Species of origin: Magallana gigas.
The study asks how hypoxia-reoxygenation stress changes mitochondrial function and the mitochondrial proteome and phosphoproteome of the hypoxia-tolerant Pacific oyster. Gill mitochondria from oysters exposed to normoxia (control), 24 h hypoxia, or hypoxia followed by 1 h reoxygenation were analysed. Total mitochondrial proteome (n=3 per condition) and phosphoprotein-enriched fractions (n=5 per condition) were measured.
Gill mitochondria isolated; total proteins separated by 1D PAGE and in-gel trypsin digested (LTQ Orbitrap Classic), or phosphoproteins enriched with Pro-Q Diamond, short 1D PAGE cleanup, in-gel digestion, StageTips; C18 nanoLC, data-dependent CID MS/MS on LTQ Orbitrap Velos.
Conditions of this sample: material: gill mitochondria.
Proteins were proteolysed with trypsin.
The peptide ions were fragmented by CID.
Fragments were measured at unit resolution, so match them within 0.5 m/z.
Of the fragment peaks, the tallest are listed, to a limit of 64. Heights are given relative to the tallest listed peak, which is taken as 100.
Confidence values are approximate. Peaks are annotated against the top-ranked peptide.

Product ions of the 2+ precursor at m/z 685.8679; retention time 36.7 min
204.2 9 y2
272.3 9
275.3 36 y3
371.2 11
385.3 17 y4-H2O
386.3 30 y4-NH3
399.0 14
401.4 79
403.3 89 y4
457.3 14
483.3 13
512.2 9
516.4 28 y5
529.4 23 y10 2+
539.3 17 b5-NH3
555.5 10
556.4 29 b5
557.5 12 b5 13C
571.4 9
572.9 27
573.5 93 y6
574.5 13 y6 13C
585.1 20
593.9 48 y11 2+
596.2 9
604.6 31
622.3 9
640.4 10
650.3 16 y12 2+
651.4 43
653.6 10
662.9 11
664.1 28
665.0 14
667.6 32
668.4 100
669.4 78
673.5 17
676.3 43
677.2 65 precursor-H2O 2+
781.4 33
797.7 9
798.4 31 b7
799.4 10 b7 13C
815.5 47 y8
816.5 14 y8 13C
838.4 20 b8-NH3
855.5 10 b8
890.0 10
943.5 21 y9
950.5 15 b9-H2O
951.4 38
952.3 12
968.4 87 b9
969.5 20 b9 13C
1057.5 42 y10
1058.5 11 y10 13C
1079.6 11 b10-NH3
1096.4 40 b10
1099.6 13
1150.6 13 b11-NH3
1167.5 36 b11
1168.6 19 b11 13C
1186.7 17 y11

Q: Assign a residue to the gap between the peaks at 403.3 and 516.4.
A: Delta = 113.1; match: leucine or isoleucine (L/I) (residue mass 113.1).

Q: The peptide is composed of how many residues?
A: 13 amino acid residues.

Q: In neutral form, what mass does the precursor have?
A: Neutral mass = 2 × (m/z − 1.00728) = 1369.721 Da.

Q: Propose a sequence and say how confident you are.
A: AIENQELGIQAGK [confident, 99%]